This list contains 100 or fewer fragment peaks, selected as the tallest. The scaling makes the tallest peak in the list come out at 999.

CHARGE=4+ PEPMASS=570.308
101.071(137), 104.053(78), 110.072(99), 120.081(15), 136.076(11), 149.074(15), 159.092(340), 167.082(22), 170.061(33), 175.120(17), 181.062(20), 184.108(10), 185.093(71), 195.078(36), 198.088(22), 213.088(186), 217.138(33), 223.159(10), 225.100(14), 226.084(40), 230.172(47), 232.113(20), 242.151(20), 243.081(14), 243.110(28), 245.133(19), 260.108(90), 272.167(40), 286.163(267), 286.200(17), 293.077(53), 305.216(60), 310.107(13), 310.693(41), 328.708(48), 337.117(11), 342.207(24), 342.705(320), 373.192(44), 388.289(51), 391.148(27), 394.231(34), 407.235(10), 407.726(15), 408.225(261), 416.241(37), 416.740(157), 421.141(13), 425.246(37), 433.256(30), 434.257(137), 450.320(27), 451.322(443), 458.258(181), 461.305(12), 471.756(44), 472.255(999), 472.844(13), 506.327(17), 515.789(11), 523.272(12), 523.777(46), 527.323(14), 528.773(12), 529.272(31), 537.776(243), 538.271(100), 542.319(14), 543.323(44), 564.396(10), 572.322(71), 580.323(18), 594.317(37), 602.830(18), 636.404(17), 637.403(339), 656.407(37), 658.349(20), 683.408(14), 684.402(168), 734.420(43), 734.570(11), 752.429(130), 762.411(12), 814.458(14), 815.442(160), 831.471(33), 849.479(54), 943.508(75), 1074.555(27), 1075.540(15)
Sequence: [+304.2071]-EHIMQMLQNPDWK[+304.2071]
Confidence: 99%
Runners-up: none found
Molecular formula: C89[13C]14H162N22[15N]4O27S2
Theoretical neutral mass: 2277.1895 Da
Intensity explained: 77%
Cleavages seen: 12 of 12
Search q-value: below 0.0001
Source protein: Importin-5 (Ipo5, Q8BKC5)
Position in protein: 361-373
Organism: Mus musculus
What each peak is:
451.32 → y1
637.40 → y2
752.43 → y3
849.48 → y4
425.25 → y4^2+
602.83 → y7^2+
434.26 → b1
286.16 → b2^2+
684.40 → b3
342.71 → b3^2+
815.44 → b4
408.23 → b4^2+
943.51 → b5
472.26 → b5^2+
1074.56 → b6
537.78 → b6^2+
594.32 → b7^2+
658.35 → b8^2+
310.69 → y2-17^2+
734.42 → y3-18
831.47 → y4-18
416.24 → y4-18^2+
528.77 → b6-18^2+
543.32 → a2
656.41 → a3
185.09 → int(PD-28)
213.09 → int(PD)
217.14 → int(IM-28)
232.11 → int(MQ-28)
242.15 → int(LQ)
243.11 → int(QN)
245.13 → int(IM)
260.11 → int(MQ)
373.19 → int(IMQ)
391.15 → int(MQM)
101.07 → imm Q
104.05 → imm M
110.07 → imm H
159.09 → imm W
305.22 → cleaved tag

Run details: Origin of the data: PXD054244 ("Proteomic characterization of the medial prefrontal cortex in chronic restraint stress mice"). Sample species: Mus musculus. The sample: material: medial prefrontal cortex. The peptides come from proteins digested with trypsin. MS/MS acquired on Orbitrap Fusion Lumos.